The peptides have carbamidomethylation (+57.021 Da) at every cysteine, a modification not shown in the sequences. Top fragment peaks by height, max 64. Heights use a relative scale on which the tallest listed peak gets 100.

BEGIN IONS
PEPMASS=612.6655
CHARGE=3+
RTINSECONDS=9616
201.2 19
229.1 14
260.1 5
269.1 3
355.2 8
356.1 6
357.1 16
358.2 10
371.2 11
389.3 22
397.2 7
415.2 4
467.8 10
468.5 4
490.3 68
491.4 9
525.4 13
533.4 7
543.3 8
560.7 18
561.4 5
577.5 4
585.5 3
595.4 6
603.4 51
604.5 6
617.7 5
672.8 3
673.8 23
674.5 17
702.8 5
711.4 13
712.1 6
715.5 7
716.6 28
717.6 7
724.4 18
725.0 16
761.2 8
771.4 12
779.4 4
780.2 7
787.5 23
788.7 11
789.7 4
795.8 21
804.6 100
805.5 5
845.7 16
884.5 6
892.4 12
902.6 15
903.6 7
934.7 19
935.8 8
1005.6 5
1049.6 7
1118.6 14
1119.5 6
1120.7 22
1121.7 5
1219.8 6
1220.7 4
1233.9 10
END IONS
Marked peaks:
201.2 → a2
229.1 → b2
260.1 → y2
371.2 → y3-H2O
389.3 → y3
397.2 → b4-H2O
415.2 → b4
467.8 → y8++
490.3 → y4
491.4 → y4 M+1
525.4 → b9++ or b5-H2O
533.4 → y9++
543.3 → b5
560.7 → b10++
585.5 → y5-H2O
603.4 → y5
604.5 → y5 M+1
673.8 → b12++
711.4 → y12++
715.5 → b13-H2O++
716.6 → y6
717.6 → y6 M+1
724.4 → b13++
761.2 → y13++
771.4 → b7
780.2 → b14-H2O++
787.5 → y7
804.6 → y14++
845.7 → b15++
884.5 → b8-H2O
902.6 → b8
903.6 → b8 M+1
934.7 → y8
935.8 → y8 M+1
1049.6 → b9
1120.7 → b10
1121.7 → b10 M+1
1233.9 → b11
Best candidate: DISVQDLMFALLTELK (confidence 0.99)
Mods: none | Molecular formula: C83H138N18O26S | Explained intensity: 76% | Protein's organism: Bacillus subtilis

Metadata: The biological material was derived from Bacillus subtilis subsp. subtilis str. 168. Sample details: strain: 168 trp+; material: cells; extract: trypsin digest; method: LTQ Orbitrap Elite, CID. The protease here was trypsin. Ions fragmented via CID. Fragment masses are of low resolution, good to about 0.5 m/z.